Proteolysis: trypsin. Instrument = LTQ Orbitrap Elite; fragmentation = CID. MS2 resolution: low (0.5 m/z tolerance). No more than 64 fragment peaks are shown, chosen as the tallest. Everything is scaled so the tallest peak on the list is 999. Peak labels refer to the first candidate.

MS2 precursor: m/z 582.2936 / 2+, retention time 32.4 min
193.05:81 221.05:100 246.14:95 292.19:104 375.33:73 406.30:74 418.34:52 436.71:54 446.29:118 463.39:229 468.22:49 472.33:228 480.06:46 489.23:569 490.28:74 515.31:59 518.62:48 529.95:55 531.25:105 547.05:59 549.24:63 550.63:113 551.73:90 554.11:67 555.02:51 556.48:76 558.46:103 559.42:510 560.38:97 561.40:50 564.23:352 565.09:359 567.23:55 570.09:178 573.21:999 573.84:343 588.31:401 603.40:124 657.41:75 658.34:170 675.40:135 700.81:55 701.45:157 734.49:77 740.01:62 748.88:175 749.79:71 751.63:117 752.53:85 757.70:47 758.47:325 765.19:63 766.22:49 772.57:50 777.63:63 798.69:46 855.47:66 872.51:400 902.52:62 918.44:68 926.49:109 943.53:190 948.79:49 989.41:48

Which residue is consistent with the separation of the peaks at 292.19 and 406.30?
The gap comes to 114.11. The residue that fits is asparagine (N), residue mass 114.04.

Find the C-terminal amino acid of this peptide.
That is arginine (R).

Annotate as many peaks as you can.
246.14 = y2, 375.33 = y3, 489.23 = y4, 588.31 = y5, 701.45 = y6, 758.47 = y7, 872.51 = y8, 943.53 = y9, 221.05 = b2, 292.19 = b3, 406.30 = b4, 675.40 = b7, 918.44 = b9, 989.41 = b10, 855.47 = y8-17, 926.49 = y9-17, 446.29 = b5-17, 657.41 = b7-18, 658.34 = b7-17, 193.05 = a2, 463.39 = b5 or y9-18^2, 472.33 = y9^2 or y4-17, 573.21 = prec-18^2, 490.28 = y4 13C

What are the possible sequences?
1) GYANGLVNEAR (0.99)